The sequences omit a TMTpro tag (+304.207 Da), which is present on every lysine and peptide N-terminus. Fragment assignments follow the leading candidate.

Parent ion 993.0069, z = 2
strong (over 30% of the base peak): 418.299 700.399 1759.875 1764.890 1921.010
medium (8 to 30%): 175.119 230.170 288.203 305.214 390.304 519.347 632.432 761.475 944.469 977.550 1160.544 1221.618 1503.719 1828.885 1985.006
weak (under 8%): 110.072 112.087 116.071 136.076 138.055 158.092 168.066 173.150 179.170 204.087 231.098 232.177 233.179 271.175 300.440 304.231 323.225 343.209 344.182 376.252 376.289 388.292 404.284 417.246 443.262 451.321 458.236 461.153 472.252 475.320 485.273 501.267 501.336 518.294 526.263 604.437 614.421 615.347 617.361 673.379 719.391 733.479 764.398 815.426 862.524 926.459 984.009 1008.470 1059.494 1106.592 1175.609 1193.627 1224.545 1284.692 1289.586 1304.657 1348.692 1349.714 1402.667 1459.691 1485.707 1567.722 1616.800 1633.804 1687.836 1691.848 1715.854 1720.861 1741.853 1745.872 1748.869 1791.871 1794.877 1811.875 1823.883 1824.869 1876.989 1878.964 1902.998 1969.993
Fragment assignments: 175.119 y1, 288.203 y2, 417.246 y3, 518.294 y4, 617.361 y5, 764.398 y6, 1008.470 y8, 1224.545 y10, 1567.722 y13, 418.299 b1, 519.347 b2, 632.432 b3, 761.475 b4, 862.524 b5, 977.550 b6, 1106.592 b7, 1221.618 b8, 158.092 y1-NH3, 271.175 y2-NH3, 501.267 y4-NH3, 700.399 y6-CH4SO, 815.426 y7-CH4SO, 944.469 y8-CH4SO, 1059.494 y9-CH4SO, 1160.544 y10-CH4SO, 1289.586 y11-CH4SO, 1402.667 y12-CH4SO, 1503.719 y13-CH4SO, 501.336 b2-H2O, 614.421 b3-H2O, 1304.657 b9-CH4SO, 390.304 a1, 604.437 a3, 733.479 a4, 1193.627 a8, 984.009 parent-H2O^2, 1985.006 parent, 344.182 internal TLE, 461.153 internal TDED, 112.087 Imm-R-NH3, 305.214 cleaved tag
Sequence: ITLETDEDM(ox)VTEIR
Match confidence: 99%
Modifications: oxidation on M9; Elemental formula: C77[13C]7H142N18[15N]2O32S; Calculated monoisotopic mass: 1983.9995 Da; Mass error: -0.1 ppm; Matched intensity: 48%; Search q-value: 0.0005; Protein: Splicing factor 3B subunit 3 (SF3B3, Q15393); Organism: Homo sapiens

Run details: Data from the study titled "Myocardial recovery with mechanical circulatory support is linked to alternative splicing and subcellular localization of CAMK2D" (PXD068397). Source species: Homo sapiens. Protease: trypsin. Acquisition was done on Q Exactive HF-X. Fragment m/z values are singly charged equivalents where a charge could be assigned, and as recorded otherwise.